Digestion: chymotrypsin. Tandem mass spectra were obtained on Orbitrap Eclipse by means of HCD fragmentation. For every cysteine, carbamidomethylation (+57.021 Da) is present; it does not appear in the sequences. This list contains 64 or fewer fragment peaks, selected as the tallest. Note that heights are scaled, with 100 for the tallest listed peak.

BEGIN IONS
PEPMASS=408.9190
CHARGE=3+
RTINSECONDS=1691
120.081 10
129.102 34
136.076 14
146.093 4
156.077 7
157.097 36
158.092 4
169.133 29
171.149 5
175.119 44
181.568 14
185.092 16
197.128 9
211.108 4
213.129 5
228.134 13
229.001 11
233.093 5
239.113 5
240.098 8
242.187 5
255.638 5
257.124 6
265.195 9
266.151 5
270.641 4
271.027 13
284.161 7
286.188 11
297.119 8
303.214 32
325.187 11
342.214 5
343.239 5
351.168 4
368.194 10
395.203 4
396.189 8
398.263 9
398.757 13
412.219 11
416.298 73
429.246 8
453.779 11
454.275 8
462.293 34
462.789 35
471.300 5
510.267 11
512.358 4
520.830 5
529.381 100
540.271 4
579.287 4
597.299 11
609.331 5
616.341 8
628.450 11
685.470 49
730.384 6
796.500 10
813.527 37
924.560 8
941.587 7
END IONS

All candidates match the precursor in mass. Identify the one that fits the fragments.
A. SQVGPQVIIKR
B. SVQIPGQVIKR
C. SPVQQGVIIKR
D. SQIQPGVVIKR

SPVQQGVIIKR, choice C.

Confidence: very high
Fragment annotation:
157.10 a2
158.09 y1-NH3
169.13 int(PV-CO)
175.12 y1
185.09 b2
197.13 int(PV)
228.13 int(VQ)
242.19 int(IK)
257.12 int(QQ)
265.20 y4^2+
266.15 b3-H2O
284.16 b3
286.19 y2-NH3
303.21 y2
325.19 int(PVQ)
343.24 y6^2+
398.76 y7-NH3^2+
412.22 b4
416.30 y3
462.79 y8-NH3^2+
471.30 y8^2+
510.27 int(PVQQG)
512.36 y4-NH3
520.83 y9^2+
529.38 y4
579.29 b6-H2O
597.30 b6
609.33 int(PVQQGV)
628.45 y5
685.47 y6
796.50 y7-NH3
813.53 y7
924.56 y8-NH3
941.59 y8